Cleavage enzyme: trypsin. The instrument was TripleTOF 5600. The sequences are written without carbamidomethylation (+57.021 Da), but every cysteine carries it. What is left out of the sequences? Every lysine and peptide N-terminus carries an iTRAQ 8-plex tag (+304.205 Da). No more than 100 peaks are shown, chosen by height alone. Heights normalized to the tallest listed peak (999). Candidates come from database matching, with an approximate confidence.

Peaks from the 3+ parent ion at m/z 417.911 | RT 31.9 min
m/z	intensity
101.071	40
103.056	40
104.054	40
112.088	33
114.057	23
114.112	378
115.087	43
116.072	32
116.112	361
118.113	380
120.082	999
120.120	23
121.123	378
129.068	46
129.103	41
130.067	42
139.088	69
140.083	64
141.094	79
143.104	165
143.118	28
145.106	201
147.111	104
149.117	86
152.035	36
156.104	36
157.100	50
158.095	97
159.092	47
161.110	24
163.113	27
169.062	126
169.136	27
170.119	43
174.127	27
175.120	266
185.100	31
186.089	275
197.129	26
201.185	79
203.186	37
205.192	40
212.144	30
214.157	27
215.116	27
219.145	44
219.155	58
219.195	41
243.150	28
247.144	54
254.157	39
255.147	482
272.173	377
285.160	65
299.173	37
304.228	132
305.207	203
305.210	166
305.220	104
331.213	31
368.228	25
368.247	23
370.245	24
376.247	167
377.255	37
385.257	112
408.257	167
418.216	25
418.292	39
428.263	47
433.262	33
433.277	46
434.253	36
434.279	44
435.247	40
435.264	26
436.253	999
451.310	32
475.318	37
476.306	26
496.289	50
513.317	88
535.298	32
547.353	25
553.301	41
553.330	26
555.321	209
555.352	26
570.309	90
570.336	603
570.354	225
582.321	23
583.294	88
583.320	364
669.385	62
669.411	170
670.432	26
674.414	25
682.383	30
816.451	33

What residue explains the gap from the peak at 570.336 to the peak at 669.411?
Subtraction gives 99.075, which matches the residue mass of valine (V) (99.068).

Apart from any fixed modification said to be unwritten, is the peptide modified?
Negative.

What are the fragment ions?
101.07 (immonium Q), 104.05 (immonium M), 112.09 (immonium R-NH3), 114.11 (reporter), 116.11 (reporter), 118.11 (reporter), 120.12 (reporter), 121.12 (reporter), 129.10 (int VG-CO), 157.10 (int VG), 158.10 (y1-NH3), 175.12 (y1), 186.09 (int GQ), 247.14 (int FV), 255.15 (y2-NH3), 272.17 (y2), 299.17 (int GQI), 368.23 (y3-NH3), 385.26 (y3), 408.26 (a1), 436.25 (b1), 496.29 (y4-NH3), 513.32 (y4), 553.30 (y5-NH3), 555.32 (a2), 570.34 (y5), 583.32 (b2), 669.41 (y6), 682.38 (b3)

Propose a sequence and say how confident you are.
MFVGQIPR
How sure: near certain, 99%

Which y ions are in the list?
y1, y2, y3, y4, y5 and y6.